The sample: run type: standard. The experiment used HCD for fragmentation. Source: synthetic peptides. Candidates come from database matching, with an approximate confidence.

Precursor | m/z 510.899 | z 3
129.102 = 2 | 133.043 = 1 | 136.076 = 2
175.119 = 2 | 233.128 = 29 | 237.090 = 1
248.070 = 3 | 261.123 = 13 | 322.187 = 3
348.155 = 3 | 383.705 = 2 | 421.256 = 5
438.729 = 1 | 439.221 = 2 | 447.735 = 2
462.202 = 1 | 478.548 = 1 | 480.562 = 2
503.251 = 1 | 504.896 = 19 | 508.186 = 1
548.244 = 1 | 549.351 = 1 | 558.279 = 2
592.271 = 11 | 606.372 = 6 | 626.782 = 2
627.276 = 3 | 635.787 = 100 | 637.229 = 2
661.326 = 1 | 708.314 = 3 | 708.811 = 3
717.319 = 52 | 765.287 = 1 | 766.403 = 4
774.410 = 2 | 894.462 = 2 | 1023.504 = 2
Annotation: 175.12 y1+ +R, 322.19 y2+ +F, 421.26 y3+ +V, 549.35 y4+ +K, 606.37 y5+ +G, 766.40 y6+ +C(cam), 383.71 y6++, 894.46 y7+ +Q, 447.74 y7++, 1023.50 y8+ +E, 592.27 y9++ +C(cam), 635.79 y10++ +S, 717.32 y11++ +Y, 478.55 y11+++, 261.12 b2+ +PY, 348.16 b3+ +S, 508.19 b4+ +C(cam), 637.23 b5+ +E, 765.29 b6+ +Q, 439.22 y7-NH3++, 503.25 y8-H2O++, 626.78 y10-H2O++, 627.28 y10-NH3++, 708.31 y11-H2O++, 708.81 y11-NH3++, 233.13 a2+, 504.90 parent-H2O+++, 248.07 internal SC(cam), 133.04 immonium C(cam), 136.08 immonium Y
Leading candidate: PYSC(cam)EQC(cam)GKVFR 99%
Chemical formula: C65H99N19O20S2 | Bonds covered: 11 of 11 | Neutral mass: 1529.675 Da | Stretches of unproven order: none